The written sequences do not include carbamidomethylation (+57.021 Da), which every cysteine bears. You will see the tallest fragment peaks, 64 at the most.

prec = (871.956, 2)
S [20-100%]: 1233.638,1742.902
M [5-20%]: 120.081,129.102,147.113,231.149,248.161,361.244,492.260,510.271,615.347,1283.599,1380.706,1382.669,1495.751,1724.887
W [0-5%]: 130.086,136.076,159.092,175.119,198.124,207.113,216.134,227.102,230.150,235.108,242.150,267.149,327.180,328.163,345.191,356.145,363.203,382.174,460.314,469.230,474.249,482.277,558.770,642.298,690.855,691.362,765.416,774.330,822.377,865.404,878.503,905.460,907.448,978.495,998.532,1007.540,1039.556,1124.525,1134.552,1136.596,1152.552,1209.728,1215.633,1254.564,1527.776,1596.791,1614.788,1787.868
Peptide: KSFFPEEISSMVLTK [99%]
PTMs: none; Chemical formula: C80H127N17O24S; Calculated monoisotopic mass: 1741.8961 Da; Intensity explained: 84%; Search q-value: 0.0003; Source protein: Uncharacterized protein (NEMVEDRAFT_v1g189485, A7SG65); Location: 112-126; Residues whose order the peaks leave open: none
Peak labels: y(1) +K (147.113), y(2) +T (248.161), y(3) +L (361.244), y(4) +V (460.314), y(7) +SSM (765.416), y(8) +I (878.503), y(9) +E (1007.540), y(10) +E (1136.596), y(11) +P (1233.638), y(12) +F (1380.706), y(12)^2+ (690.855), y(13) +F (1527.776), y(14) +S (1614.788), b(2) +KS (216.134), b(3) +F (363.203), b(4) +F (510.271), b(7) +PEE (865.404), b(8) +I (978.495), b(10) +SS (1152.552), b(11) +M (1283.599), b(11)^2+ (642.298), b(12) +V (1382.669), b(13) +L (1495.751), b(14) +T (1596.791), y(1)-H2O (129.102), y(1)-NH3 (130.086), y(2)-H2O (230.150), y(11)-H2O (1215.633), b(2)-H2O (198.124), b(3)-H2O (345.191), b(4)-H2O (492.260), b(10)-H2O (1134.552), a(4) (482.277), p (1742.902), internal SF-CO (207.113), internal PE (227.102), internal SF (235.108), internal PEE (356.145), internal SFF (382.174), internal PEEI (469.230), imm(F) (120.081), y(12)^2+ M+1 (691.362)

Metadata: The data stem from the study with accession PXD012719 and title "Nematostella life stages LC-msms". Sample organism: Nematostella vectensis. The proteins underwent trypsin digestion. MS/MS acquired on Q Exactive. These are deconvoluted peaks, so an ion of higher charge, the precursor included, can appear at its 1+ m/z.